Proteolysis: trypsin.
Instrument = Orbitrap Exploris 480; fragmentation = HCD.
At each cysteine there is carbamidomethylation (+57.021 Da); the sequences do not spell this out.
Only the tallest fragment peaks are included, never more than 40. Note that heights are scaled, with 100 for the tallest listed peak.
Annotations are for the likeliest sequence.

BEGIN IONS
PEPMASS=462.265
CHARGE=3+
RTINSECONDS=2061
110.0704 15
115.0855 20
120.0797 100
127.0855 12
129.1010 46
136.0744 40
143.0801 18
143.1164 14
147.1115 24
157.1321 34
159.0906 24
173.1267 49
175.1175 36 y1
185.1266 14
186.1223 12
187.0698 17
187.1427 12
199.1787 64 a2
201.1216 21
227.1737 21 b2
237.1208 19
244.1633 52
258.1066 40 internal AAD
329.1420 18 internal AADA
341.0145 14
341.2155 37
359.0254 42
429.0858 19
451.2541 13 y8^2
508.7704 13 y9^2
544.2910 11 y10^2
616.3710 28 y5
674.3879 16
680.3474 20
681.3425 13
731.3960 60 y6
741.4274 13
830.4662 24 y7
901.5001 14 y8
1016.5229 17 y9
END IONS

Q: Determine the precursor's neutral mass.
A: 1383.773 Da = 3 × (m/z − 1.00728).

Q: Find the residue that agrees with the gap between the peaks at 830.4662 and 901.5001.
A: Between the peaks lies a gap of 71.0339, matching alanine (A), for which the residue mass is 71.0371.

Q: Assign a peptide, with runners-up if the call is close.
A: LLAADAVDALKER (99%)

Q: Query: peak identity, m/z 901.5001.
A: The signal at m/z 901.5001 is annotated y8: the last 8 residues (AVDALKER), charge 1+.